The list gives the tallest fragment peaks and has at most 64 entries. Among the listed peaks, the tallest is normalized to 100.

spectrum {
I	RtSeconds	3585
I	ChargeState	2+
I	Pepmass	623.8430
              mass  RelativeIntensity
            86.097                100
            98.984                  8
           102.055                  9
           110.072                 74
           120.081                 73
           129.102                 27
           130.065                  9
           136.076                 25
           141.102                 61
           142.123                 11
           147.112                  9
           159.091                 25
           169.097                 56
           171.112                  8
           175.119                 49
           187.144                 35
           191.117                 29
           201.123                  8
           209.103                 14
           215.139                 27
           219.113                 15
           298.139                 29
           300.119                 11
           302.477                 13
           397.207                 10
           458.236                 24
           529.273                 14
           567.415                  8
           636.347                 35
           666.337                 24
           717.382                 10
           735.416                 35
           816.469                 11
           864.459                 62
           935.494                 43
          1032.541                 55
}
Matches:
#1 ITPAEVNAYLR, 50%
#2 LTPAEVNAYLR, 50%
These differ only by I and L, which have the same mass.
Observed mass: 1245.671 Da
Interpreted peaks under the best match:
86.097	Imm-L/I
102.055	Imm-E
136.076	Imm-Y
141.102	int PA-28
169.097	int PA
175.119	y1
187.144	a2
215.139	b2
298.139	int PAE
397.207	int PAEV
636.347	y5
735.416	y6
864.459	y7
935.494	y8
1032.541	y9

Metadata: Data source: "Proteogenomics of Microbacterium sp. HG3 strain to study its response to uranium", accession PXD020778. The sample was prepared from Microbacterium sp. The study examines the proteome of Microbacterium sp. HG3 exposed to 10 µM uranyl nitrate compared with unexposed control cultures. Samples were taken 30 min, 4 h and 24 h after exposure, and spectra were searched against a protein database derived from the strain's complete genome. Sample conditions: strain: HG3. The peptides result from digestion with trypsin. Run on Q Exactive HF.